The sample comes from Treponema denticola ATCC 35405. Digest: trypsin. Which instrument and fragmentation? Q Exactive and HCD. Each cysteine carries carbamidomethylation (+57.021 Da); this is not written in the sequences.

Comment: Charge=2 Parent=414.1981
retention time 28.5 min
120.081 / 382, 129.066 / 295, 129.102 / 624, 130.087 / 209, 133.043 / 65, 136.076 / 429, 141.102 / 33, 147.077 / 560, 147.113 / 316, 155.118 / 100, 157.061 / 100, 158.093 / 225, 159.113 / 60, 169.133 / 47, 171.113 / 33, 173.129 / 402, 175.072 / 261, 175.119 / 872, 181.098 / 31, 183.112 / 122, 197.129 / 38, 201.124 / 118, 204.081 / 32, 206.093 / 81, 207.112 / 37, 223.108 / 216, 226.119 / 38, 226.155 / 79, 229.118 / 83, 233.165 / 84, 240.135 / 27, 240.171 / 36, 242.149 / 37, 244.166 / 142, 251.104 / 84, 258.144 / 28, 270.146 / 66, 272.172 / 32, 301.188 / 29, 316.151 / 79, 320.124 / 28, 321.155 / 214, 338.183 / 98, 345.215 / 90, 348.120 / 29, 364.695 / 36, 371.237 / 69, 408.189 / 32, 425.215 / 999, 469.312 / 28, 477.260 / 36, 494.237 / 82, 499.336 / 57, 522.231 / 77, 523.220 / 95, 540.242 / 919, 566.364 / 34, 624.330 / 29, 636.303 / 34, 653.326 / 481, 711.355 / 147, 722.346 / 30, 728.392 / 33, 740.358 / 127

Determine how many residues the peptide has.
7 residues.

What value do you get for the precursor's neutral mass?
826.382 Da, found by subtracting 1.00728 from the m/z and multiplying the difference by 2.

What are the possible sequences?
SSLDSYR
How sure: 99%

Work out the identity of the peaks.
175.12 (y1), 338.18 (y2), 425.22 (y3), 540.24 (y4), 653.33 (y5), 740.36 (y6), 175.07 (b2), 158.09 (y1-17), 321.16 (y2-17), 408.19 (y3-17), 522.23 (y4-18), 523.22 (y4-17), 636.30 (y5-17), 722.35 (y6-18), 157.06 (b2-18), 270.15 (b3-18), 147.08 (a2), 173.13 (int. SL-28), 183.11 (int. SL-18), 201.12 (int. SL), 223.11 (int. SY-28), 229.12 (int. LD), 251.10 (int. SY), 316.15 (int. SLD), 136.08 (immonium Y)

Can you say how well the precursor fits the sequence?
Error in ppm: -0.5 (calculated m/z 414.1983).